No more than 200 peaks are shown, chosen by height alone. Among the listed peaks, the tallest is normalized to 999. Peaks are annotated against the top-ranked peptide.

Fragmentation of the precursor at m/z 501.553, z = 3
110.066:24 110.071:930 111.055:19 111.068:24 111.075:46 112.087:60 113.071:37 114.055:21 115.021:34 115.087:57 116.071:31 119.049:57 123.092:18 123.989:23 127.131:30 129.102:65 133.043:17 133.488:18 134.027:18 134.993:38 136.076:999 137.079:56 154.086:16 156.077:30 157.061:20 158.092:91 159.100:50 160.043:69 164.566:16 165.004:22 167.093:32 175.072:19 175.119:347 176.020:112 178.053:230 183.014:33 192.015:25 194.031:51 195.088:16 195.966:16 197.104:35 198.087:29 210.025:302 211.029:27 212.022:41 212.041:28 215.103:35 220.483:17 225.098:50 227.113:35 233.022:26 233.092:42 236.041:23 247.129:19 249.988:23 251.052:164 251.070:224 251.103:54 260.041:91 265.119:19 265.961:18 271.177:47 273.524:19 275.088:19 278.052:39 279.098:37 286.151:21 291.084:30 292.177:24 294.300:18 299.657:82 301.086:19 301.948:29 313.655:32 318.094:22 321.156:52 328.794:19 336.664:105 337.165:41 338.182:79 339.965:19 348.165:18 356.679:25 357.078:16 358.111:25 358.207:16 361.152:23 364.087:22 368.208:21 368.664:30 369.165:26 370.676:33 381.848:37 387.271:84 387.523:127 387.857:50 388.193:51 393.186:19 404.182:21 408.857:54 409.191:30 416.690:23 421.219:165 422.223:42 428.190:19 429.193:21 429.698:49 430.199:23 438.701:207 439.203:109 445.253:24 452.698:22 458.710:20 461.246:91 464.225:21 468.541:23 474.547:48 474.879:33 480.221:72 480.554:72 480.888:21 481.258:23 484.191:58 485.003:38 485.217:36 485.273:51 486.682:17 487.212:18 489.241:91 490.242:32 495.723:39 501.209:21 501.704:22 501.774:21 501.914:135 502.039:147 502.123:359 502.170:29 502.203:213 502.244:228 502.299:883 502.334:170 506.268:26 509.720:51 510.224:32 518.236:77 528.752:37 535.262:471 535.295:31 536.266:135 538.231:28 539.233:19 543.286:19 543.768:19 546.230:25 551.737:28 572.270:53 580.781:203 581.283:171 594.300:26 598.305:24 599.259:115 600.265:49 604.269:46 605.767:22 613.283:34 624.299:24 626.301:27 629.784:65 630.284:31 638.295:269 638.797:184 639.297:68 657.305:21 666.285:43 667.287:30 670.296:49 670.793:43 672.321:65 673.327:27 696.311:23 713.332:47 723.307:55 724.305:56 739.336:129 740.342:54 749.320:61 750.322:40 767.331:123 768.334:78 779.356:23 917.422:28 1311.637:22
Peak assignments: 175.119 = y1, 338.182 = y2, 485.217 = y3, 599.259 = y4, 368.664 = y5++, 408.857 = y10+++, 670.296 = y11++, 279.098 = b2, 666.285 = b6, 767.331 = b7, 452.698 = b8++, 509.720 = b9++, 158.092 = y1-NH3, 321.156 = y2-NH3, 421.219 = y3-CH4SO, 535.262 = y4-CH4SO, 672.321 = y5-CH4SO, 336.664 = y5-CH4SO++, 917.422 = y8-CH4SO, 604.269 = y10-NH3++, 638.295 = y11-CH4SO++, 749.320 = b7-H2O, 251.103 = a2, 739.336 = a7, 480.221 = parent-CH4SO+++, 388.193 = internal SRSG, 110.071 = imm(H), 112.087 = imm(R-NH3), 136.076 = imm(Y), 111.075 = imm(H) 13C, 137.079 = imm(Y) 13C, 337.165 = y5-CH4SO++ 13C, 369.165 = y5++ 13C, 409.191 = y10+++ 13C, 422.223 = y3-CH4SO 13C, 480.554 = parent-CH4SO+++ 13C, 480.888 = parent-CH4SO+++ 13C2, 510.224 = b9++ 13C, 536.266 = y4-CH4SO 13C, 600.265 = y4 13C, 638.797 = y11-CH4SO++ 13C, 639.297 = y11-CH4SO++ 13C2, 667.287 = b6 13C, 670.793 = y11++ 13C, 673.327 = y5-CH4SO 13C, 740.342 = a7 13C, 750.322 = b7-H2O 13C, 768.334 = b7 13C
Proposed peptide: YDSRSGTHNM(ox)YR, secure, 99%
Formula: C61H91N21O22S
Calculated mass: 1501.6368 Da
Backbone bonds with an ion: 8 of 11
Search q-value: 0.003

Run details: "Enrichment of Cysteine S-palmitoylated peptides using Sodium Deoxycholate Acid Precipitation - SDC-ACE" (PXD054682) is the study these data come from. The study's record names Acyrthosiphon pisum and Mus musculus. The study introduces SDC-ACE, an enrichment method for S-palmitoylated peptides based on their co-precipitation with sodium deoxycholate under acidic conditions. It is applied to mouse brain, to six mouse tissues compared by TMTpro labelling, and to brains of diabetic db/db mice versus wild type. Sample conditions: material: tissue membrane protein fraction (pooled TMT mix of six tissues); tmt channels: kidney, heart, brain, liver, brown adipose tissue, white adipose tissue (2 replicates each), tissue mixture; extract: SDC-ACE enriched de-palmitoylated peptides; method: TMTpro labelling, high pH RP fractionation, Orbitrap Exploris 480, HCD; fraction: high pH fraction 01. The proteins underwent trypsin digestion. Fragment ions were generated by HCD.